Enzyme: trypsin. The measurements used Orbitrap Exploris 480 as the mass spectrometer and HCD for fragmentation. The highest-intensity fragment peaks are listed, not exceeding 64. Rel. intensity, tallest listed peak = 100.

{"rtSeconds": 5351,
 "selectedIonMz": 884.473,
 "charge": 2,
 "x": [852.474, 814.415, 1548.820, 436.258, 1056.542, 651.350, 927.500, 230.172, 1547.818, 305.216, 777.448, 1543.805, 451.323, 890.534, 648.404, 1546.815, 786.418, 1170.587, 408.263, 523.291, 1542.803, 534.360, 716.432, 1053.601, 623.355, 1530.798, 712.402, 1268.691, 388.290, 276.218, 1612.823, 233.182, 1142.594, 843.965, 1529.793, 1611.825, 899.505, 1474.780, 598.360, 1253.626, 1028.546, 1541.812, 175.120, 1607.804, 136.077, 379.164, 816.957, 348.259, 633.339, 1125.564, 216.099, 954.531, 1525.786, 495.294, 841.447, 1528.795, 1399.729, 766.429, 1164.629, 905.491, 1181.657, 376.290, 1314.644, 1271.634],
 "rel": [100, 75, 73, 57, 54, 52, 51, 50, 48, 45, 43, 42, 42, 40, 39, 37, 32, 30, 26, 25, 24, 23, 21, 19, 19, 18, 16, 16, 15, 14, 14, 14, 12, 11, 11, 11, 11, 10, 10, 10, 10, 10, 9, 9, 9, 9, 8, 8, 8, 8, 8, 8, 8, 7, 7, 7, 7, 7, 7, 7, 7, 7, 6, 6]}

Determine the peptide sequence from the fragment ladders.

For the precursor at m/z 884.473 in charge state 2+, the neutral mass is 1766.931 Da.

y ions: C-terminus first, starting mass water plus a proton (19.018):
y1 451.323: +432.305 = K(+304.21)
y2 598.360: +147.037 = M(+15.99)
y3 712.402: +114.042 = N
y4 841.447: +129.045 = E
y5 954.531: +113.084 = L/I
Last y ion to whole peptide (MH+): 813.41 = an open gap

b ladder, read from the N-terminal end, beginning with a proton (1.007):
b1 436.258: +435.251 = M with the terminal +304.21
b2 523.291: +87.033 = S
b3 651.350: +128.059 = Q
b4 814.415: +163.065 = Y
b5 927.500: +113.085 = L/I
b6 1056.542: +129.042 = E
b7 1170.587: +114.045 = N
Between the last b ion and the whole peptide (MH+ - H2O): 579.34 = possibly K(+304.21) + M(+15.99) (order not shown)

Match = (tmtpro)-MSQYLENM(ox)K(tmtpro), mass (calc.) = 1766.919 Da. Note that the steps do not separate L from I.

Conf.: high
Assigned peaks:
| m/z | ion |
|---|---|
| 136.077 | immonium Y |
| 305.216 | tag ion |
| 379.164 | int(SQY) |
| 408.263 | a1 |
| 436.258 | b1 |
| 451.323 | y1 |
| 495.294 | a2 |
| 523.291 | b2 |
| 534.360 | y2-CH4SO |
| 598.360 | y2 |
| 623.355 | a3 |
| 633.339 | b3-H2O |
| 648.404 | y3-CH4SO |
| 651.350 | b3 |
| 712.402 | y3 |
| 777.448 | y4-CH4SO |
| 786.418 | a4 |
| 814.415 | b4 |
| 841.447 | y4 |
| 852.474 | precursor-CH4SO++ |
| 890.534 | y5-CH4SO |
| 899.505 | a5 |
| 927.500 | b5 |
| 954.531 | y5 |
| 1028.546 | a6 |
| 1053.601 | y6-CH4SO |
| 1056.542 | b6 |
| 1142.594 | a7 |
| 1170.587 | b7 |
| 1181.657 | y7-CH4SO |
| 1253.626 | b8-CH4SO |
| 1268.691 | y8-CH4SO |